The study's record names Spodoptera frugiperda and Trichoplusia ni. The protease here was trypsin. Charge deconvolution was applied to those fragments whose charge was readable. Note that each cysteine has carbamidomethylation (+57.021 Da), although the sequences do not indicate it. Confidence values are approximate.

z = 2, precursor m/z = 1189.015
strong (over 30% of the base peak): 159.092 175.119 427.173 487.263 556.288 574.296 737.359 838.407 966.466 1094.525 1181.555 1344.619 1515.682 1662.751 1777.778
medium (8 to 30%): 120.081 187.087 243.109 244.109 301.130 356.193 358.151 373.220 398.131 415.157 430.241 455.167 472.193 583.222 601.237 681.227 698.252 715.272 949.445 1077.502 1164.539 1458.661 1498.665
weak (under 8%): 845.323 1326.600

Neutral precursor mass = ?
2376.015 Da. Working: subtract the proton mass 1.00728 from the m/z, then multiply by 2.

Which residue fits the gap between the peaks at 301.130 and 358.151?
Spacing 57.021 -> glycine (G), residue mass 57.021.

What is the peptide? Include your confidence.
GGWGNQDFGNYSQQTYSGGPTR - 0.99

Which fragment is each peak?
F immonium 120.081 | W immonium 159.092 | y1 175.119 | NQ internal 243.109 | GW internal 244.109 | b3 301.130 | y3-NH3 356.193 | b4 358.151 | y3 373.220 | GNQD internal 415.157 | y4 430.241 | b5-NH3 455.167 | b5 472.193 | y5 487.263 | y6-H2O 556.288 | y6 574.296 | b6-NH3 583.222 | b7-NH3 698.252 | y7 737.359 | y8 838.407 | b8-NH3 845.323 | y9-NH3 949.445 | y9 966.466 | y10-NH3 1077.502 | y10 1094.525 | y11-NH3 1164.539 | y11 1181.555 | y12-H2O 1326.600 | y12 1344.619 | y13 1458.661 | y14-NH3 1498.665 | y14 1515.682 | y15 1662.751 | y16 1777.778

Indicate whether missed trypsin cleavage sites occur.
None.

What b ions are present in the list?
b3, b4 and b5.

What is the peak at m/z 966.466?
Peak m/z 966.466 -> y9: the last 9 residues (QTYSGGPTR), charge 1+.